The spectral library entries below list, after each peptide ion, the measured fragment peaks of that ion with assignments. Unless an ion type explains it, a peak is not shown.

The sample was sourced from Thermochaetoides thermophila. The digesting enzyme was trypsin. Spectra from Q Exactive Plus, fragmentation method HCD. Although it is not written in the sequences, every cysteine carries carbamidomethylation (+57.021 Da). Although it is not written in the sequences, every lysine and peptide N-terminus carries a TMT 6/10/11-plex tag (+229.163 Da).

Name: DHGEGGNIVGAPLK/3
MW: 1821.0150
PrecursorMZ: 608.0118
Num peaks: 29
230.1700 8 whole tag
293.7096 15 y3++
334.6634 4 b4++
345.1968 2 b1+
363.1742 2 b5++
376.2752 19 y1+
391.6848 11 b6++
439.7010 5 b7-H2O++
448.7061 100 b7++
482.2539 5 b2+
489.3597 9 y2+
496.2442 3 b8-H2O++
505.2482 29 b8++
539.2744 2 b3+
554.7820 3 b9++
583.2932 5 b10++
586.4122 61 y3+
657.4500 8 y4+
668.3207 5 b4+
714.4712 47 y5+
782.3638 4 b6+
813.5400 16 y6+
868.4119 2 a7+
896.4062 27 b7+
981.4958 3 a8+
1009.4904 6 b8+
1108.5577 2 b9+
1165.5807 3 b10+
1236.6183 3 b11+
Confidence: secure

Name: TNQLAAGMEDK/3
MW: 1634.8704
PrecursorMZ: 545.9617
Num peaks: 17
101.0707 11 immonium Q
104.0525 19 immonium M
230.1695 50 whole tag
376.2745 100 y1+
445.2600 15 b2+
491.3011 49 y2+
573.3181 94 b3+
620.3435 73 y3+
658.4082 12 a4+
686.4028 43 b4+
751.3838 20 y4+
757.4388 47 b5+
808.4071 39 y5+
828.4786 20 b6+
879.4424 23 y6+
885.4976 45 b7+
950.4774 13 y7+
Confidence: secure